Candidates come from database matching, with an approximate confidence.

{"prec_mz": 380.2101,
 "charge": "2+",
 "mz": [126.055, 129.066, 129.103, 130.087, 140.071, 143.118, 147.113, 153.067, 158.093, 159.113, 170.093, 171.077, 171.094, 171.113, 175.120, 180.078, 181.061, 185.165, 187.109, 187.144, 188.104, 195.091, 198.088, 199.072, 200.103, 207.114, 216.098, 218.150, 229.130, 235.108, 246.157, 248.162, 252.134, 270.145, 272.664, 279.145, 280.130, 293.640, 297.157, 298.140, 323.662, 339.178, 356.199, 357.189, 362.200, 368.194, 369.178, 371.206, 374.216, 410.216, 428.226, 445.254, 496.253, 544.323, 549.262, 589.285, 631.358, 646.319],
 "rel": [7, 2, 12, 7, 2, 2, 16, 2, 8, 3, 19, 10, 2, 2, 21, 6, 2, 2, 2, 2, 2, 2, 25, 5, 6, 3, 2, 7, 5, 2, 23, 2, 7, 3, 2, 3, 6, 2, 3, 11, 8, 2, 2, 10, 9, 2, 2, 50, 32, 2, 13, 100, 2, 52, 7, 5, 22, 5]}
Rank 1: QSVAQAR (confident, 99%)
Formula: C30H54N12O11 | Theoretical neutral mass: 758.4035 Da | Precursor mass error: +2.8 ppm | Matched intensity: 71% | Bonds covered: 6 of 6 | Neutral mass: 758.406 Da | Order taken from the database: none
Fragment assignments:
mz,ion
143.118,internal-VA-CO
158.093,y1-NH3
159.113,internal-SV-CO
171.113,internal-VA
175.120,y1
187.109,internal-SV
188.104,a2
198.088,b2-H2O
199.072,b2-NH3
200.103,internal-AQ
216.098,b2
229.130,y2-NH3
246.157,y2
272.664,y5 2+
297.157,b3-H2O
298.140,b3-NH3
357.189,y3-NH3
368.194,b4-H2O
369.178,b4-NH3
371.206,precursor-H2O 2+
374.216,y3
428.226,y4-NH3
445.254,y4
496.253,b5-H2O
544.323,y5
631.358,y6

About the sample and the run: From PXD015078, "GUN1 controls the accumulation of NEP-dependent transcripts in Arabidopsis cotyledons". Sample source (organism): Arabidopsis thaliana. The sample: strain: Col-0; genotype: wild type; material: seedlings (cotyledons); treatment: none (no lincomycin); time: 6 days after sowing; extract: soluble protein fraction. Digestion was done with trypsin. Mass spectrometer used: Q Exactive.